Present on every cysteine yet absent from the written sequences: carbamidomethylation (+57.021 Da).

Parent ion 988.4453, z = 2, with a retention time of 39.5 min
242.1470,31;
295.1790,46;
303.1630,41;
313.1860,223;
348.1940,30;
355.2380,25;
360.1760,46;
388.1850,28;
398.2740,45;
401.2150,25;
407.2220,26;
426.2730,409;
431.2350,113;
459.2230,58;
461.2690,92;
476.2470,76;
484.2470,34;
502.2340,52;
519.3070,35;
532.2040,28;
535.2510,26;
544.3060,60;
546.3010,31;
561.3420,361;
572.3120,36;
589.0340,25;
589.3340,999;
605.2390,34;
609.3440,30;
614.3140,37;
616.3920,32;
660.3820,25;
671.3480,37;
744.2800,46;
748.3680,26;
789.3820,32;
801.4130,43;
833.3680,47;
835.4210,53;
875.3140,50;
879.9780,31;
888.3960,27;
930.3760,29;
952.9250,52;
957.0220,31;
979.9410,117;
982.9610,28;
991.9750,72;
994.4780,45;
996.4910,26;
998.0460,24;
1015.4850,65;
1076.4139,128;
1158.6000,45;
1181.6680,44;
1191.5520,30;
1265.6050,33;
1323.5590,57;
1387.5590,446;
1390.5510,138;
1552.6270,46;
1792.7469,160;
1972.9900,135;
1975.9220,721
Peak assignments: 744.2800 y6; 875.3140 y7; 1076.4139 y9; 1387.5590 y12; 952.9250 y16^2; 313.1860 b3; 426.2730 b4; 589.3340 b5; 801.4130 b7; 1323.5590 y12-64; 295.1790 b3-18; 572.3120 b5-17; 398.2740 a4; 561.3420 a5; 979.9410 p-17^2
Proposed peptide: ALQLYPDVNSMM[Oxidation]DGDYK
Probability correct: 0.95
Elemental formula: C85H130N20O30S2
Calculated mass: 1974.8703 Da
Precursor mass error: +2.9 ppm
Matched intensity: 51%
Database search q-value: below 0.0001
Measured neutral mass: 1974.876 Da

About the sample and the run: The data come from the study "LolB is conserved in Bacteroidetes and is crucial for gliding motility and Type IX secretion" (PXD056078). Taxon: Flavobacterium johnsoniae. Proteolysis was carried out with trypsin. MS used: timsTOF Pro.